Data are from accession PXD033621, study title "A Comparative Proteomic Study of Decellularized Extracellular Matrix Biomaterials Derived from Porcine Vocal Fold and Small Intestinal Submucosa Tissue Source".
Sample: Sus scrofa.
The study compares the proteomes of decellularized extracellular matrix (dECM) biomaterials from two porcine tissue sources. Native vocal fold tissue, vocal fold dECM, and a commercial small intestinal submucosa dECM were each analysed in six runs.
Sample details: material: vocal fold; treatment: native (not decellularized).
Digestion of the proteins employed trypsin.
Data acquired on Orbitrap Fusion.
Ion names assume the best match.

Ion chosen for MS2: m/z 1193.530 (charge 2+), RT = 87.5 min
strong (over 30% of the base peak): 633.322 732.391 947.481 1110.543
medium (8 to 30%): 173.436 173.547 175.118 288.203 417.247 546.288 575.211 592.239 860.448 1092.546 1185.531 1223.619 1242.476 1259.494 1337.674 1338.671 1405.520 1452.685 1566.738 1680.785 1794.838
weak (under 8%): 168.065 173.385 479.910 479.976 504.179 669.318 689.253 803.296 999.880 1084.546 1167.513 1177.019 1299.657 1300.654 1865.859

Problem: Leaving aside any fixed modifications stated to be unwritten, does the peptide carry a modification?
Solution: None to report.

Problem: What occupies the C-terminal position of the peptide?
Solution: Arginine, i.e. R.

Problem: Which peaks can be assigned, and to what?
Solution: 175.118: y1 +R | 288.203: y2 +L | 417.247: y3 +E | 546.288: y4 +E | 633.322: y5 +S | 732.391: y6 +V | 860.448: y7 +Q | 947.481: y8 +S | 1110.543: y9 +Y | 1223.619: y10 +I | 1337.674: y11 +N | 1452.685: y12 +D | 1566.738: y13 +N | 1680.785: y14 +N | 1794.838: y15 +N | 1865.859: y16 +A | 592.239: b6 | 1092.546: y9-H2O | 504.179: b5-NH3 | 575.211: b6-NH3 | 689.253: b7-NH3 | 803.296: b8-NH3 | 1259.494: b12-NH3 | 1338.671: y11 iso1

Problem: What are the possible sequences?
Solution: {"GDFSNANNNDNIYSQVSEELR": 0.99}

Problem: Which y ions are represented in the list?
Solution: y1, y2, y3, y4, y5, y6, y7, y8, y9, y10, y11, y12, y13, y14, y15 and y16.

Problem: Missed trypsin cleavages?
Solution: No site was missed.

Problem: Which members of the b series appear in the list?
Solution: b6.

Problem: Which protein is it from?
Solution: Fibrinogen alpha chain (A0A8D1JIP8), residues 116 to 136 (shared; other genes: 15).